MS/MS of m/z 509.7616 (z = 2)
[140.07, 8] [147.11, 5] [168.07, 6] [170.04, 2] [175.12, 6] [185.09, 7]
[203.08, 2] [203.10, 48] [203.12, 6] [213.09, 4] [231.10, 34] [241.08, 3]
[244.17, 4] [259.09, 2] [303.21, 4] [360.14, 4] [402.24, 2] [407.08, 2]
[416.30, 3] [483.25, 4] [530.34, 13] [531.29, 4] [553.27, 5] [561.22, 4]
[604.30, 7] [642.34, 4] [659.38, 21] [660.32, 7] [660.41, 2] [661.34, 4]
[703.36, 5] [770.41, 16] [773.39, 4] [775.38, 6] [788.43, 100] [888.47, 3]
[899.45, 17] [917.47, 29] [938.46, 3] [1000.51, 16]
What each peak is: 147.11 y(1); 203.10 a(2); 213.09 b(2)-H2O; 231.10 b(2); 241.08 internal-EE-H2O; 259.09 internal-EE; 303.21 y(2); 360.14 b(3); 416.30 y(3); 530.34 y(4); 659.38 y(5); 770.41 y(6)-H2O; 788.43 y(6); 899.45 y(7)-H2O; 917.47 y(7)
Ranked matches:
- TEEENLRK, probability 99%
Mods: none
Mass error: -0.4 ppm
Explained intensity: 71%
Bonds covered: 7 of 7
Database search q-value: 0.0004
Protein: Cellular tumor antigen p53 (TP53, P04637)
Observed mass: 1017.509 Da
Residues whose order the peaks leave open: none

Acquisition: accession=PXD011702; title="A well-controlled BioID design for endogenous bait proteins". The sample was taken from Homo sapiens. Sample details: strain: HCT116; material: cells; treatment: doxorubicin and biotin; dose: doxorubicin 1 µM; biotin 50 µM; time: 24 h; medium: McCoy's 5A with dialyzed FBS; extract: streptavidin enrichment of biotinylated proteins. Digestion: trypsin. MS instrument: Q Exactive. Charge deconvolution was applied to those fragments whose charge was readable.